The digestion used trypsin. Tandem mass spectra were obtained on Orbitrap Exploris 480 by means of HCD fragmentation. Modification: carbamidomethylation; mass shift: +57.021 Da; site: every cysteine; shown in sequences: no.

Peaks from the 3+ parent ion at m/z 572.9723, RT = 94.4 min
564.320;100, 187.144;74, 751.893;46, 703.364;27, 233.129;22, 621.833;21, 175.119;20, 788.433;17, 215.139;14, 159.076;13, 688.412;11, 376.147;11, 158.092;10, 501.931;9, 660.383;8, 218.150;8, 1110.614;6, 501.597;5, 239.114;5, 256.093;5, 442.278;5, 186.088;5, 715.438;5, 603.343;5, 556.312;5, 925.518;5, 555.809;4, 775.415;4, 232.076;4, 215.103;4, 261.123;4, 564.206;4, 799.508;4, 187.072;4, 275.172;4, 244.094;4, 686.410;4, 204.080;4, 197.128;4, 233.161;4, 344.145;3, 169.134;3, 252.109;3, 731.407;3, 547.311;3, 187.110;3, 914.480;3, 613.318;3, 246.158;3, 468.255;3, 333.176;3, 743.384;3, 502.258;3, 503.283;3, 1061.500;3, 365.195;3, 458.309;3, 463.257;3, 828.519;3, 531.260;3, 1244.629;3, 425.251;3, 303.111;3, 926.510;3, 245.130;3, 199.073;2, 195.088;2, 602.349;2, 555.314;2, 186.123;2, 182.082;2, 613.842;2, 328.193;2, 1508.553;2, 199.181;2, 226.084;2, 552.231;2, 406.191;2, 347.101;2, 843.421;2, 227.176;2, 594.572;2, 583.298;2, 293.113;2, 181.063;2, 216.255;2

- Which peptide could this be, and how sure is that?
  TLPYDPVRDFAPVAR [secure]

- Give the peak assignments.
  y(1)-NH3 at 158.092, y(1) at 175.119, a(2) at 187.144, b(2)-H2O at 197.128, b(2) at 215.139, internal PY-CO at 233.129, y(2) at 246.158, internal PY at 261.123, y(3)-NH3 at 328.193, y(4)-NH3 at 425.251, y(4) at 442.278, internal DPVR at 468.255, y(13) 3+ at 501.597, y(13) 3+ 13C at 501.931, y(10)-H2O 2+ at 555.314, y(10)-NH3 2+ at 555.809, y(10)-NH3 2+ 13C at 556.312, y(10) 2+ at 564.320, y(11)-NH3 2+ at 613.318, y(11) 2+ at 621.833, y(6) at 660.383, y(12) 2+ at 703.364, y(13)-NH3 2+ at 743.384, y(13) 2+ at 751.893, y(7) at 775.415, y(8)-NH3 at 914.480, y(10)-NH3 at 1110.614
Apparently also in the isolation window: DACAAFGGHIIVGLDAK (3+, m/z 572.29): b(2) at 187.072, y(2) at 218.150, y(3) at 333.176, b(3) at 347.101, y(5) at 503.283, y(6) at 602.349, y(7) at 715.438, y(8) at 828.519